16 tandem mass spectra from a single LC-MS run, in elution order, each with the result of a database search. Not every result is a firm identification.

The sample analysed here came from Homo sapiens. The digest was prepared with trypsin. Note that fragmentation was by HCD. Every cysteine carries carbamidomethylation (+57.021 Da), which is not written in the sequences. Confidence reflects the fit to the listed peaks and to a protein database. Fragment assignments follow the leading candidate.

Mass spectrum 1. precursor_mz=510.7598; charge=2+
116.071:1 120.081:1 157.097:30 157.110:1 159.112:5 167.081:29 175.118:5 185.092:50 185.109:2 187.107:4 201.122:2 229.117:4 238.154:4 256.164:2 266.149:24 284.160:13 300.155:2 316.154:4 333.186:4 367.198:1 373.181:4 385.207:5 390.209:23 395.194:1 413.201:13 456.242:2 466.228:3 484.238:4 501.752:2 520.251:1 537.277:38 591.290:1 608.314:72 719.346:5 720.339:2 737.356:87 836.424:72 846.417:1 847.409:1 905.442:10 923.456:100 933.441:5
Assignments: 120.081 immonium F | 157.097 a2 | 157.110 y1-H2O | 159.112 int(SV-CO) | 167.081 b2-H2O | 175.118 y1 | 185.092 b2 | 187.107 int(SV) | 201.122 int(VE-CO) | 229.117 int(VE) | 256.164 a3 | 266.149 b3-H2O | 284.160 b3 | 300.155 int(VEA) | 333.186 y3 | 373.181 y4-NH3 | 385.207 a4 | 390.209 y4 | 395.194 b4-H2O | 413.201 b4 | 456.242 a5 | 466.228 b5-H2O | 484.238 b5 | 501.752 prec-H2O 2+ | 520.251 y5-NH3 | 537.277 y5 | 591.290 y6-NH3 | 608.314 y6 | 719.346 y7-H2O | 737.356 y7 | 836.424 y8 | 905.442 y9-H2O | 923.456 y9
Match: PSVEAFGGTR
Match confidence: 99%
Mods: none | Mass error: +1.4 ppm | Protein's organism: Homo sapiens | Order not shown by the fragments: G8-T9

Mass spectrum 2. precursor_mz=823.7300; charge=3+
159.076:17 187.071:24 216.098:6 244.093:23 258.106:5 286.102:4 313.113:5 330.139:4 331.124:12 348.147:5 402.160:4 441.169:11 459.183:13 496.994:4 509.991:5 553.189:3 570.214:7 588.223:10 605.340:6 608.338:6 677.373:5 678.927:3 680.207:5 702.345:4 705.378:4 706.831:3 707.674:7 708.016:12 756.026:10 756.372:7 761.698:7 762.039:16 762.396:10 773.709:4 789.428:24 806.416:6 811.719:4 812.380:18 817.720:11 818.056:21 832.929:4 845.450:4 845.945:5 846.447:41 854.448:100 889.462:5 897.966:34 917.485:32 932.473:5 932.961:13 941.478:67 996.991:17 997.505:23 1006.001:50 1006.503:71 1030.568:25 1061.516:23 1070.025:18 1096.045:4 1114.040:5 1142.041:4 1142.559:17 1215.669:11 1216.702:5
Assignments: 159.076 a2 | 187.071 b2 | 216.098 a3 | 244.093 b3 | 258.106 int(QE) | 313.113 b4-H2O | 331.124 b4 | 402.160 int(GSQE) | 441.169 b5-H2O | 459.183 b5 | 570.214 b6-H2O | 588.223 b6 | 605.340 y5 | 608.338 y12 2+ | 705.378 y14 2+ | 762.396 y15 2+ | 789.428 y7 | 812.380 b17 2+ | 817.720 prec-H2O 3+ | 818.056 prec-NH3 3+ | 845.450 y17-H2O 2+ | 845.945 y17-NH3 2+ | 846.447 y8 | 854.448 y17 2+ | 889.462 y18-NH3 2+ | 897.966 y18 2+ | 917.485 y9 | 932.473 y19-H2O 2+ | 932.961 y19-NH3 2+ | 941.478 y19 2+ | 996.991 y20-H2O 2+ | 1006.001 y20 2+ | 1006.503 y20 2+ 13C | 1030.568 y10 | 1061.516 y21-NH3 2+ | 1070.025 y21 2+ | 1215.669 y12
Match: DAGSQESSPSNGHGKLAGPSPYLGR
Match confidence: 99%
Mods: none | Mass error: +0.1 ppm | Protein's organism: Homo sapiens | Order not shown by the fragments: D1-A2, P9-S10, G12-H13, G14-K15, P19-S20, P21-R25

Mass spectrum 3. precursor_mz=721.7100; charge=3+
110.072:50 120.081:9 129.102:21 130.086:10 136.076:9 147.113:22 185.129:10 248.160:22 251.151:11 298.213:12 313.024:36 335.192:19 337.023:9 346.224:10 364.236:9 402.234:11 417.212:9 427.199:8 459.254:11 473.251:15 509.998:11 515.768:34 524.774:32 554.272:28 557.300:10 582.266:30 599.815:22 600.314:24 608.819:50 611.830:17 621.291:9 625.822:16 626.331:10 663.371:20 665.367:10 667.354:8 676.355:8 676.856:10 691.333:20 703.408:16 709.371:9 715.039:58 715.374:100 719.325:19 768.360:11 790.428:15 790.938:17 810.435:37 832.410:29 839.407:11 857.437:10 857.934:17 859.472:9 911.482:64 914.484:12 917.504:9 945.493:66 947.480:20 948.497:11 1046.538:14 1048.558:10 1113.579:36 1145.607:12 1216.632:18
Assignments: 110.072 immonium H | 120.081 immonium F | 129.102 y1-H2O | 130.086 y1-NH3 | 147.113 y1 | 248.160 y2 | 335.192 y3 | 364.236 int(HLI) | 515.768 y9-H2O 2+ | 524.774 y9 2+ | 554.272 int(PAHTF) | 599.815 y11-H2O 2+ | 600.314 y11-H2O 2+ 13C | 608.819 y11 2+ | 663.371 y6 | 665.367 y12 2+ | 790.428 y14 2+ | 810.435 y7 | 911.482 y8 | 1216.632 y11
Match: (ac)-EKFHHLIPAHTFTNISTK
Match confidence: 90%
Mods: acetylation on the N-terminus | Mass error: -8.8 ppm | Protein's organism: Homo sapiens | Order not shown by the fragments: E1-H4, H5-L6, P8-A9, T13-I15

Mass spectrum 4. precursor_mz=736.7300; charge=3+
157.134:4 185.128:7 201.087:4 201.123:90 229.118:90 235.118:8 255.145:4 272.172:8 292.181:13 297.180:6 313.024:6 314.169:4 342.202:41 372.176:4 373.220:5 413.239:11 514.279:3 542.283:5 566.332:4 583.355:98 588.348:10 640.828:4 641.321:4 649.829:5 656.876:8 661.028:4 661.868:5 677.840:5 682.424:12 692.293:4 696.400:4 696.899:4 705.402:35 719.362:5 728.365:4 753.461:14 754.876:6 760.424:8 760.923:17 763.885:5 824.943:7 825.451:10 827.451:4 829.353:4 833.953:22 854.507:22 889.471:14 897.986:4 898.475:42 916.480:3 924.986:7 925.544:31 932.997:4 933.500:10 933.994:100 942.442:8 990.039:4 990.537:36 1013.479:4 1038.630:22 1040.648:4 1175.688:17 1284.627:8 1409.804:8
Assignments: 157.134 int(LA-CO) | 185.128 int(LA) | 201.087 int(AE) | 201.123 a2 | 229.118 b2 | 235.118 int(PH) | 255.145 y2-NH3 | 272.172 y2 | 292.181 y5 2+ | 314.169 int(LAE) | 342.202 b3 | 372.176 int(PHH) | 373.220 y3 | 413.239 b4 | 542.283 b5 | 566.332 y5-NH3 | 583.355 y5 | 588.348 y11 2+ | 656.876 y12 2+ | 677.840 b12 2+ | 682.424 y6 | 696.400 y13-H2O 2+ | 696.899 y13-H2O 2+ 13C | 705.402 y13 2+ | 719.362 b13-H2O 2+ | 728.365 b13 2+ | 753.461 y7 | 754.876 b14-H2O 2+ | 760.923 y14-H2O 2+ | 763.885 b14 2+ | 824.943 y15-H2O 2+ | 825.451 y15-H2O 2+ 13C | 833.953 y15 2+ | 854.507 y8 | 889.471 y16-H2O 2+ | 898.475 y16 2+ | 924.986 y17-H2O 2+ | 925.544 y9 | 933.994 y17 2+ | 990.537 y18 2+ | 1038.630 y10 | 1175.688 y11 | 1409.804 y13
Match: DLLAEQQ(deam)PHHLATAVPLTPR
Match confidence: 50%
Other possibilities: DLLAEQ(deam)QPHHLATAVPLTPR (45%)
Same sequence; the site is what is uncertain.
Protein's organism: Homo sapiens

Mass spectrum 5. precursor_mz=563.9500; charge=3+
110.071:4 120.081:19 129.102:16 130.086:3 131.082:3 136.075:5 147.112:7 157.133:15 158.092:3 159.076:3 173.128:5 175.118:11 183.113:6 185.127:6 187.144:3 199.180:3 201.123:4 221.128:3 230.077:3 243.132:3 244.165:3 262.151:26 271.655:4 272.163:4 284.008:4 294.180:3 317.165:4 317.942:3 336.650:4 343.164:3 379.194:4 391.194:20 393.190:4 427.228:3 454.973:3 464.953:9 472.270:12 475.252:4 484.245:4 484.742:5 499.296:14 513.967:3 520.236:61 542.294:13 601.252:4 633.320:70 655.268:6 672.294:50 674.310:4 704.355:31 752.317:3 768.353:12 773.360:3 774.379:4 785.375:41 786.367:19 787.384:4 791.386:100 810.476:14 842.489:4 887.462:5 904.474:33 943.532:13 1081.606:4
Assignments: 131.082 int(SA-CO) | 157.133 int(AL-CO) | 158.092 y1-NH3 | 159.076 int(SA) | 173.128 int(LS-CO) | 175.118 y1 | 183.113 int(LS-H2O) | 185.127 int(AL) | 201.123 int(LS) | 230.077 int(DN) | 243.132 int(IE) | 262.151 y2 | 317.165 y5 2+ | 336.650 b6 2+ | 391.194 y3 | 393.190 b7 2+ | 484.245 b9-H2O 2+ | 484.742 b9-NH3 2+ | 520.236 y4 | 601.252 b5 | 633.320 y5 | 655.268 b6-NH3 | 672.294 b6 | 704.355 y6 | 768.353 b7-NH3 | 785.375 b7 | 791.386 y7 | 904.474 y8
Match: NEKDNALLSAIEESR picked at isotope +1
Match confidence: 90%
Mods: none | Protein's organism: Homo sapiens | Order not shown by the fragments: N1-N5

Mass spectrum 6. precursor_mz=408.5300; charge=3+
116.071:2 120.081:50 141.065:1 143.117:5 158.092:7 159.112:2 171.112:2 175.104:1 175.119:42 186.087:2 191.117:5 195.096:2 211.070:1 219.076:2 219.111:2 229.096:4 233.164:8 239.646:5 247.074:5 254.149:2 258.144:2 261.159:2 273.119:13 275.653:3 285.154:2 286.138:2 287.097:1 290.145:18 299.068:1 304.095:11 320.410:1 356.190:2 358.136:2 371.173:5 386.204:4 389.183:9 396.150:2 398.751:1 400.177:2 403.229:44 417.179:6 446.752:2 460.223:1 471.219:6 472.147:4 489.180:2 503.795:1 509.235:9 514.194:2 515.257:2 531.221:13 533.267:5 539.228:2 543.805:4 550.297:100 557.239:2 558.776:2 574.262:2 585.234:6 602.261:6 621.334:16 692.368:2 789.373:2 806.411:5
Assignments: 120.081 immonium F | 143.117 int(GI-CO) | 158.092 y1-NH3 | 171.112 int(GI) | 175.119 y1 | 186.087 int(NA) | 191.117 int(AF-CO) | 219.076 a2 | 219.111 int(AF) | 233.164 int(FL-CO) | 247.074 b2 | 261.159 int(FL) | 273.119 y2-NH3 | 275.653 y4 2+ | 285.154 int(GIN) | 286.138 int(DGI) | 290.145 y2 | 304.095 b3 | 356.190 int(GINA) | 386.204 y3-NH3 | 389.183 a4 | 403.229 y3 | 417.179 b4 | 514.194 b5-NH3 | 531.221 b5 | 533.267 y4-NH3 | 550.297 y4 | 574.262 a6 | 585.234 b6-NH3 | 602.261 b6 | 621.334 y5 | 692.368 y6 | 806.411 y7
Match: MDGINAAFLDR picked at isotope +1
Match confidence: 90%
Mods: none | Protein's organism: Homo sapiens | Order not shown by the fragments: M1-D2

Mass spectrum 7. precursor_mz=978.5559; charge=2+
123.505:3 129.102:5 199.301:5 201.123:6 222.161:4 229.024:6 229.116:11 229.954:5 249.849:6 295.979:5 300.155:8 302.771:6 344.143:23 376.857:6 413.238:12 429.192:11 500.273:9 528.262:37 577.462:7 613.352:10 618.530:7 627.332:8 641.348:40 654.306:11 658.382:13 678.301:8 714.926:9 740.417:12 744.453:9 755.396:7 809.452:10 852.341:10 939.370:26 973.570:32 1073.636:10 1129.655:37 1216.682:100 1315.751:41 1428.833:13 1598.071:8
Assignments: 129.102 y1-H2O | 201.123 a2 | 229.116 b2 | 300.155 int(DLA) | 344.143 b3 | 413.238 int(DLAL) | 528.262 b5 | 613.352 a6 | 641.348 b6 | 658.382 y13 2+ | 714.926 y14 2+ | 740.417 b7 | 744.453 y6 | 809.452 b8-H2O | 973.570 y9 | 1129.655 y11 | 1216.682 y12 | 1315.751 y13 | 1428.833 y14
Match: VEDLALVSGVGATKLEQVK
Match confidence: 90%
Mods: none | Mass error: +1.7 ppm | Protein's organism: Homo sapiens | Order not shown by the fragments: V1-E2, L4-A5, G9-V10, G11-T13, K14-K19

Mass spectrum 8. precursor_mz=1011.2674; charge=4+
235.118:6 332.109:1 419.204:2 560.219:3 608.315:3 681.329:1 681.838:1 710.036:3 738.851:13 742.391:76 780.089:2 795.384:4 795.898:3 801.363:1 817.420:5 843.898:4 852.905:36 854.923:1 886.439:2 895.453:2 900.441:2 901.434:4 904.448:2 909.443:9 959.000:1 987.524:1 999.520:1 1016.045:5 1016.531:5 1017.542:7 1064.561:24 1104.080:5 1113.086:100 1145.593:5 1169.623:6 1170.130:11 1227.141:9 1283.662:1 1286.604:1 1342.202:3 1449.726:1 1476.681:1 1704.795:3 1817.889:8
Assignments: 235.118 b2 | 332.109 int(SED) | 419.204 b4 | 608.315 y6 | 681.329 b13 2+ | 710.036 y21 3+ | 738.851 b14 2+ | 742.391 y22 3+ | 780.089 y23 3+ | 795.384 b15 2+ | 817.420 b8 | 843.898 b16-H2O 2+ | 852.905 b16 2+ | 886.439 b9-H2O | 900.441 b17-H2O 2+ | 904.448 b9 | 909.443 b17 2+ | 959.000 y18 2+ | 987.524 y19 2+ | 999.520 b10-H2O | 1016.045 y20 2+ | 1017.542 b10 | 1064.561 y21 2+ | 1104.080 y22-H2O 2+ | 1113.086 y22 2+ | 1145.593 b11 | 1169.623 y23 2+ | 1170.130 y23 2+ 13C | 1227.141 y24 2+ | 1283.662 y25 2+ | 1476.681 b14 | 1704.795 b16 | 1817.889 b17
Match: PHPSPTSLSLQSEDLDLPPGGPTQIISTRPSVEAFGGTR
Match confidence: 90%
Mods: none | Mass error: -1.0 ppm | Protein's organism: Homo sapiens | Order not shown by the fragments: P1-H2, P3-S4, P5-L8, S12-E13, P22-E33, A34-R39

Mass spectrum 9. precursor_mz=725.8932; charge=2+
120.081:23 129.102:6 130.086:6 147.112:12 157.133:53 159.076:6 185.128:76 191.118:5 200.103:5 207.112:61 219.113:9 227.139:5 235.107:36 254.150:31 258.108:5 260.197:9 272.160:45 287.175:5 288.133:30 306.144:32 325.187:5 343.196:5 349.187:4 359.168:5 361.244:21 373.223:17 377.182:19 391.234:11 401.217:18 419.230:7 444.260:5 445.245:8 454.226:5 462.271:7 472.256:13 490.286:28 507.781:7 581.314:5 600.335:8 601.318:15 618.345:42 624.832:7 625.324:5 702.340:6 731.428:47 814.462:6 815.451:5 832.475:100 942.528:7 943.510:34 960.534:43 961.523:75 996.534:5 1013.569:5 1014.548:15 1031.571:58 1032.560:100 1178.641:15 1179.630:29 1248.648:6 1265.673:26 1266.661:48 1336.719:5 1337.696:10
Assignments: 120.081 immonium F | 129.102 y1-H2O | 130.086 y1-NH3 | 147.112 y1 | 157.133 a2 | 159.076 int(AS) | 185.128 b2 | 191.118 int(FA-CO) | 207.112 int(SF-CO) | 219.113 int(FA) | 235.107 int(SF) | 254.150 b3-H2O | 258.108 int(QE) | 260.197 y2 | 272.160 b3 | 288.133 int(ASF-H2O) | 306.144 int(ASF) | 325.187 int(TLQ-H2O) | 343.196 int(TLQ) | 361.244 y3 | 377.182 int(ASFA) | 391.234 a4 | 401.217 b4-H2O | 419.230 b4 | 472.256 b5-H2O | 490.286 y4 | 507.781 y9-H2O 2+ | 581.314 y10-H2O 2+ | 600.335 y5-H2O | 601.318 y5-NH3 | 618.345 y5 | 624.832 y11-H2O 2+ | 625.324 y11-NH3 2+ | 702.340 b7-H2O | 731.428 y6 | 814.462 y7-H2O | 815.451 y7-NH3 | 832.475 y7 | 943.510 y8-H2O | 961.523 y8 | 1014.548 y9-H2O | 1032.560 y9 | 1179.630 y10 | 1248.648 y11-H2O | 1266.661 y11 | 1337.696 y12
Match: LASFAQ(deam)TLQETLK
Match confidence: 55%
Other possibilities: LASFAQTLQETLK picked at isotope +1 (40%)
Either deamidation, or the instrument picked a heavier isotope.
Protein's organism: Homo sapiens

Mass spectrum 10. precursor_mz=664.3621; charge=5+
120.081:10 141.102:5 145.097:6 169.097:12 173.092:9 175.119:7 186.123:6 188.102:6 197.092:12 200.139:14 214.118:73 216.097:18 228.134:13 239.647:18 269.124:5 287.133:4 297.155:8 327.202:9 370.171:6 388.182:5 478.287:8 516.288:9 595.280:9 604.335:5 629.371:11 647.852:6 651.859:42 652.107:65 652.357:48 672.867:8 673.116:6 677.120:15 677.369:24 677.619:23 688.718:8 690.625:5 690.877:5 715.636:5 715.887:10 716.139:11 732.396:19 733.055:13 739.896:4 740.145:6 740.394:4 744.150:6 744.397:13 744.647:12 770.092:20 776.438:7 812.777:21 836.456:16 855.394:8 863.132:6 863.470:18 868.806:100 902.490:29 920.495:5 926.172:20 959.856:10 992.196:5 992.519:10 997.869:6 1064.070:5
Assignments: 120.081 immonium F | 141.102 int(PA-CO) | 145.097 int(TA-CO) | 169.097 int(PA) | 173.092 int(TA) | 175.119 y1 | 186.123 a2 | 188.102 int(NT-CO) | 197.092 b2-NH3 | 200.139 int(NI-CO) | 214.118 b2 | 216.097 int(NT) | 228.134 int(NI) | 239.647 y3 2+ | 269.124 int(NTA-H2O) | 287.133 int(NTA) | 297.155 int(PAQ) | 327.202 b3 | 388.182 int(NTAT) | 478.287 y3 | 604.335 y10 2+ | 688.718 y18 3+ | 732.396 y19 3+ | 770.092 y20 3+ | 812.777 y21 3+ | 836.456 y22 3+ | 868.806 y23 3+ | 902.490 y24 3+ | 926.172 y25 3+ | 959.856 y26 3+ | 992.519 b10-H2O | 997.869 y27 3+
Match: VNINTATPAQLMSVRGLSEKMALSIVDFRR
Match confidence: 90%
Mods: none | Mass error: -0.2 ppm | Protein's organism: Homo sapiens | Order not shown by the fragments: V1-N2, S13-K20, M21-D27, F28-R29

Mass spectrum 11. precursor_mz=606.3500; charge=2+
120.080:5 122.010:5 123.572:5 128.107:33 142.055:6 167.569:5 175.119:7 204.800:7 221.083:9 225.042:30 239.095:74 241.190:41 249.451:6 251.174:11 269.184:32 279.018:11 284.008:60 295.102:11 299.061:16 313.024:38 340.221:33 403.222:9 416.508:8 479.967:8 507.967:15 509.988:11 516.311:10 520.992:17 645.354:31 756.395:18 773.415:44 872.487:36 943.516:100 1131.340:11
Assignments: 128.107 a1 | 175.119 y1 | 241.190 a2 | 251.174 b2-H2O | 269.184 b2 | 340.221 b3 | 403.222 y3 | 516.311 y4 | 645.354 y5 | 756.395 y6-NH3 | 773.415 y6 | 872.487 y7 | 943.516 y8
Match: (ac)-LLAVQELLDR
Match confidence: 90%
Mods: acetylation on the N-terminus | Mass error: -5.5 ppm | Protein's organism: Homo sapiens | Order not shown by the fragments: L1-L2, L8-D9

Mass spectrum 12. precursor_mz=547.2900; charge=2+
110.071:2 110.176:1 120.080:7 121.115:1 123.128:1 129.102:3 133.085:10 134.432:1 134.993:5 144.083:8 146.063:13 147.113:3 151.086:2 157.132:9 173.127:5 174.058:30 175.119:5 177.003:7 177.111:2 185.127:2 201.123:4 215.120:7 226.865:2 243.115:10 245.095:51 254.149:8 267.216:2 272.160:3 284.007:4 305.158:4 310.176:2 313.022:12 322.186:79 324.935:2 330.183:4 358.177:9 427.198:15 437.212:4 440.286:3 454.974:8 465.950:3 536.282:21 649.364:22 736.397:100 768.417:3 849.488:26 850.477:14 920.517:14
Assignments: 120.080 immonium F | 146.063 a1 | 157.132 int(AL-CO) | 173.127 int(LS-CO) | 174.058 b1 | 175.119 y1 | 185.127 int(AL) | 201.123 int(LS) | 245.095 b2 | 254.149 int(ALS-H2O) | 272.160 int(ALS) | 305.158 y2-NH3 | 322.186 y2 | 330.183 a3 | 358.177 b3 | 427.198 b4-H2O | 437.212 y3 | 536.282 y4 | 649.364 y5 | 736.397 y6 | 849.488 y7 | 920.517 y8
Match: (ac)-MALSIVDFR
Match confidence: 99%
Mods: acetylation on the N-terminus | Mass error: +1.5 ppm | Protein's organism: Homo sapiens | Order not shown by the fragments: none

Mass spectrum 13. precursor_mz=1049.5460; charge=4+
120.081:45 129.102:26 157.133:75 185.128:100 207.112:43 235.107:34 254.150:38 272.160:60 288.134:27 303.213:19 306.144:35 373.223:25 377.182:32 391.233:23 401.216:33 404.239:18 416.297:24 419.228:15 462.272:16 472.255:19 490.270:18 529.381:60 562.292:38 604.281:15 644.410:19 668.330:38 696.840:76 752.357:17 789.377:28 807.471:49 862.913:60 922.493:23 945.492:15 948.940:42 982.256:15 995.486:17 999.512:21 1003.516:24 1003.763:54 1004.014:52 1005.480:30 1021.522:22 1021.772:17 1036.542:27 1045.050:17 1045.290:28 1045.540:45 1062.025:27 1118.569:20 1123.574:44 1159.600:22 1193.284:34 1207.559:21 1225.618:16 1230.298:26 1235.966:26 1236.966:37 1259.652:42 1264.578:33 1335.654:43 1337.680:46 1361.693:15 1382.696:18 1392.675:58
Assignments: 120.081 immonium F | 129.102 y1-H2O | 157.133 a2 | 185.128 b2 | 207.112 int(SF-CO) | 235.107 int(SF) | 254.150 b3-H2O | 272.160 b3 | 288.134 int(ASF-H2O) | 303.213 y2 | 306.144 int(ASF) | 377.182 int(ASFA) | 391.233 a4 | 401.216 b4-H2O | 404.239 y6 2+ | 416.297 y3 | 419.228 b4 | 462.272 a5 | 472.255 b5-H2O | 490.270 b5 | 529.381 y4 | 562.292 y9 2+ | 644.410 y5 | 668.330 y11 2+ | 696.840 y12 2+ | 752.357 y13-NH3 2+ | 789.377 y14 2+ | 807.471 y6 | 862.913 y15 2+ | 922.493 y7 | 948.940 y17 2+ | 1003.516 y36 4+ | 1003.763 y36 4+ 13C | 1004.014 y36 4+ 13C2 | 1005.480 y18 2+ | 1036.542 y8 | 1045.050 prec-H2O 4+ | 1045.290 prec-NH3 4+ | 1045.540 prec-NH3 4+ 13C | 1062.025 y19 2+ | 1118.569 y20 2+ | 1123.574 y9 | 1159.600 y31 3+ | 1193.284 y32 3+ | 1225.618 y22 2+ | 1235.966 y33 3+ | 1259.652 y34 3+ | 1335.654 y11 | 1337.680 y36 3+ | 1382.696 y25 2+ | 1392.675 y12
Match: LASFAQTLQETLKGEKDVIILGDFGQGPDSNDYDILRK
Match confidence: 99%
Mods: none | Mass error: +1.5 ppm | Protein's organism: Homo sapiens | Order not shown by the fragments: L1-A2, L8-K13, G14-K16, D17-V18, G22-D23, G25-Q26, P28-D29, R37-K38

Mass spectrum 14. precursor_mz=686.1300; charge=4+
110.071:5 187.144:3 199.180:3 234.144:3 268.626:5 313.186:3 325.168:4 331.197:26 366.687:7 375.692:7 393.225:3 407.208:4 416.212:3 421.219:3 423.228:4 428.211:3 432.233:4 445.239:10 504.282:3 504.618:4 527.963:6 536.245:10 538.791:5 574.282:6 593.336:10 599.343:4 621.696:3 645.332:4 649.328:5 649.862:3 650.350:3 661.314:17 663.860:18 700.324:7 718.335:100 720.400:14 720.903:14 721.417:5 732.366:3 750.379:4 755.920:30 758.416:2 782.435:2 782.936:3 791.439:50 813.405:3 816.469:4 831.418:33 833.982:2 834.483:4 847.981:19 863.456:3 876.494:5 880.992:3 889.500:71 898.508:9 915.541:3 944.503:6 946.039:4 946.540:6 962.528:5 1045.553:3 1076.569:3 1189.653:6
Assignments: 110.071 immonium H | 234.144 y2 | 313.186 y3-H2O | 331.197 y3 | 393.225 int(HLAA) | 407.208 y8-H2O 2+ | 416.212 y8 2+ | 428.211 y4-NH3 | 445.239 y4 | 574.282 y5 | 593.336 y17 3+ | 661.314 y6 | 700.324 y7-H2O | 718.335 y7 | 813.405 y8-H2O | 831.418 y8 | 889.500 y17 2+ | 944.503 y9 | 1045.553 y10
Match: (ac)-VGSHDLTLVNLHLAALTLLGSENPSK
Match confidence: 90%
Mods: acetylation on the N-terminus | Mass error: +5.4 ppm | Protein's organism: Homo sapiens | Order not shown by the fragments: V1-V9, N10-L16, S25-K26

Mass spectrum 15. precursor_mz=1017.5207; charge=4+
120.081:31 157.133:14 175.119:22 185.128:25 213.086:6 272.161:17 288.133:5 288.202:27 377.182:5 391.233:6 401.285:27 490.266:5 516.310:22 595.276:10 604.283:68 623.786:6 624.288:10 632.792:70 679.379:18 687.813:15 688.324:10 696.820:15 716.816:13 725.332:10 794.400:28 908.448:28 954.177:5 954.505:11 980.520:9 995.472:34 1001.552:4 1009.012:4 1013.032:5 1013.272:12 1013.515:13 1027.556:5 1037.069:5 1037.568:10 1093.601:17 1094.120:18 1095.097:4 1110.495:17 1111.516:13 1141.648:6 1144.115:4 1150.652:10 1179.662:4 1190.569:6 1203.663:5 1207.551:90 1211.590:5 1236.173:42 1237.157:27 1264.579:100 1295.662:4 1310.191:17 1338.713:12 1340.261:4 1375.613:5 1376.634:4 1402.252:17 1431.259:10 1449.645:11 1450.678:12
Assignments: 120.081 immonium F | 157.133 a2 | 175.119 y1 | 185.128 b2 | 213.086 int(PD) | 272.161 b3 | 288.202 y2 | 377.182 int(ASFA) | 401.285 y3 | 490.266 b5 | 516.310 y4 | 595.276 y10-H2O 2+ | 604.283 y10 2+ | 623.786 y11-H2O 2+ | 624.288 y11-NH3 2+ | 632.792 y11 2+ | 679.379 y5 | 687.813 y12-H2O 2+ | 696.820 y12 2+ | 716.816 y13-NH3 2+ | 725.332 y13 2+ | 794.400 y6 | 908.448 y7 | 954.177 b27 3+ | 954.505 b27 3+ 13C | 980.520 b18 2+ | 995.472 y8 | 1013.032 prec-H2O 4+ | 1013.272 prec-NH3 4+ | 1013.515 prec-NH3 4+ 13C | 1037.069 b19 2+ | 1037.568 b19 2+ 13C | 1093.601 b20 2+ | 1110.495 y9 | 1141.648 b21-NH3 2+ | 1207.551 y10 | 1236.173 b23 2+ | 1264.579 y11 | 1375.613 y12-NH3 | 1402.252 b26 2+ | 1449.645 y13
Match: LASFAQTLQETLKGEKDVIILGDFGQGPDSNDYDILR
Match confidence: 99%
Mods: none | Mass error: +0.0 ppm | Protein's organism: Homo sapiens | Order not shown by the fragments: L1-A2, F4-A5, Q6-V18, L21-D23

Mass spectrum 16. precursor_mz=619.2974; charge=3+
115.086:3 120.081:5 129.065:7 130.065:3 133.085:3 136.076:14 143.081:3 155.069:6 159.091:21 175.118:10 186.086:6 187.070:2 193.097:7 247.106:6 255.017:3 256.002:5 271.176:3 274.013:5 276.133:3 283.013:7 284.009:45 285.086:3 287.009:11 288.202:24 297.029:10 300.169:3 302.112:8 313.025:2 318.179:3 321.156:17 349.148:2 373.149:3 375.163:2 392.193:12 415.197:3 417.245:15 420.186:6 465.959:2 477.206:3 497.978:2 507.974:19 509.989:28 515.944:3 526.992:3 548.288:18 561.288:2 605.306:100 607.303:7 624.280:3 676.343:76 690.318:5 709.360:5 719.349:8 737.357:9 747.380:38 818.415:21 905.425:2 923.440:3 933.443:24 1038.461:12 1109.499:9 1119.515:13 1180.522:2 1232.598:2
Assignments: 115.086 int(AA-CO) | 120.081 immonium F | 129.065 b2 | 136.076 immonium Y | 143.081 int(AA) | 159.091 immonium W | 175.118 y1 | 186.086 b3 | 187.070 int(DA) | 271.176 y2-NH3 | 276.133 int(AGF) | 288.202 y2 | 300.169 int(LW) | 302.112 int(WD) | 318.179 int(GFL) | 321.156 a4 | 349.148 b4 | 373.149 int(WDA) | 392.193 a5 | 415.197 int(LWD) | 417.245 y3 | 420.186 b5 | 477.206 b6 | 548.288 y4 | 605.306 y5 | 624.280 b7 | 676.343 y6 | 709.360 a8 | 719.349 b8-H2O | 737.357 b8 | 747.380 y7 | 818.415 y8 | 905.425 b9-H2O | 923.440 b9 | 933.443 y9 | 1038.461 b10 | 1109.499 b11 | 1119.515 y10 | 1180.522 b12 | 1232.598 y11
Match: GAGYAGFLWDAAAGMELR
Match confidence: 99%
Mods: none | Mass error: -1.0 ppm | Protein's organism: Homo sapiens | Order not shown by the fragments: G1-A2